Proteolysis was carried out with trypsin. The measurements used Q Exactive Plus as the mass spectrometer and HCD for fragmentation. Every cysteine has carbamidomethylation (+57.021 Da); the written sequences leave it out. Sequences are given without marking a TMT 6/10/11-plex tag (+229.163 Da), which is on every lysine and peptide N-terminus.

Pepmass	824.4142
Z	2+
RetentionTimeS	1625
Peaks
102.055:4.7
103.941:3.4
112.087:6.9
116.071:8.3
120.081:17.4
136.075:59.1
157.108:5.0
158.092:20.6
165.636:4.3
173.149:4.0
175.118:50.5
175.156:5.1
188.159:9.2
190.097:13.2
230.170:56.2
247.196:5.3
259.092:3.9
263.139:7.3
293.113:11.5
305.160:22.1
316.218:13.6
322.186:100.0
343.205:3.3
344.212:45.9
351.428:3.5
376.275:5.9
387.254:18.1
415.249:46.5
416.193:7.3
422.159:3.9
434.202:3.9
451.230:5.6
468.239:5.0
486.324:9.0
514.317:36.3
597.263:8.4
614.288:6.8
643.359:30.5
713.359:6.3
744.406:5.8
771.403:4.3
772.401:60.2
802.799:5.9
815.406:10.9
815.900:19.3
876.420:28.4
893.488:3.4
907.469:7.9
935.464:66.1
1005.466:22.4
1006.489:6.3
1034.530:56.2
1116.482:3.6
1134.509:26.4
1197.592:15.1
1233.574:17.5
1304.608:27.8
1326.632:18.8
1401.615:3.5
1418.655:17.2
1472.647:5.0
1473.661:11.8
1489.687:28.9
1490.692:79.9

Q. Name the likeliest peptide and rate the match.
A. NAVEEYVYEFR
Match confidence: 99%
Other possibilities: none found

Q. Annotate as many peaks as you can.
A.
- 102.055: imm. E
- 112.087: imm. R-NH3
- 120.081: imm. F
- 136.075: imm. Y
- 157.108: y1-H2O
- 158.092: y1-NH3
- 175.118: y1
- 230.170: tag ion
- 259.092: internal EE
- 263.139: internal YV
- 293.113: internal EY
- 305.160: y2-NH3
- 316.218: a1
- 322.186: y2
- 344.212: b1
- 387.254: a2
- 415.249: b2
- 434.202: y3-NH3
- 451.230: y3
- 486.324: a3
- 514.317: b3
- 597.263: y4-NH3
- 614.288: y4
- 643.359: b4
- 713.359: y5
- 744.406: a5
- 772.401: b5
- 815.406: precursor-H2O++
- 815.900: precursor-NH3++
- 876.420: y6
- 907.469: a6
- 935.464: b6
- 1005.466: y7
- 1034.530: b7
- 1134.509: y8
- 1197.592: b8
- 1233.574: y9
- 1304.608: y10
- 1326.632: b9

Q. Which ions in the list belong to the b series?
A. b1, b2, b3, b4, b5, b6, b7, b8 and b9.